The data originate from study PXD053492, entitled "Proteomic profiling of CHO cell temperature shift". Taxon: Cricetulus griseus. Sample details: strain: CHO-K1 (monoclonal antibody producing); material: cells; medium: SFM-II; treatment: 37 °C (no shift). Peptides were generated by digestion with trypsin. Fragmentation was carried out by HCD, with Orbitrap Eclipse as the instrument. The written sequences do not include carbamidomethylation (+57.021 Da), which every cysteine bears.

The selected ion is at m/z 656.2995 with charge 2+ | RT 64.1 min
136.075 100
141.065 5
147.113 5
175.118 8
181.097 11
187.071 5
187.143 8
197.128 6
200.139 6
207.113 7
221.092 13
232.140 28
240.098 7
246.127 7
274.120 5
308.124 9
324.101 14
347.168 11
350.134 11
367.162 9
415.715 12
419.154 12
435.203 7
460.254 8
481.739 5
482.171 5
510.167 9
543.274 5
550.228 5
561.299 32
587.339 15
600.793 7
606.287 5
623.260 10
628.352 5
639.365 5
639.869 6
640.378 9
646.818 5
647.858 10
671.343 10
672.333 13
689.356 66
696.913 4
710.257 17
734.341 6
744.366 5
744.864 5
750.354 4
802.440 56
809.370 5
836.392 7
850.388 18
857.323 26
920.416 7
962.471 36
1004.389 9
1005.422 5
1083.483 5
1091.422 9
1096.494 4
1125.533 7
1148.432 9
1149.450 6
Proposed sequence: ADYCIQTLDGR - near certain, 99%
Modifications: only the fixed ones
Elemental formula: C54H86N16O20S
Bonds covered: 9 of 10
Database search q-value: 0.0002
Observed mass: 1310.584 Da
Stretches of unproven order: A1-D2
Marked peaks: {"imm(Y)": 136.075, "y1": 175.118, "b2": 187.071, "y2": 232.140, "int. CI-CO": 246.127, "int. CI": 274.120, "int. YC": 324.101, "y3": 347.168, "b3": 350.134, "y4": 460.254, "y8 2+": 481.739, "a4": 482.171, "b4": 510.167, "y5": 561.299, "y6-H2O": 671.343, "y6-NH3": 672.333, "y6": 689.356, "y7": 802.440, "y8": 962.471, "y9": 1125.533}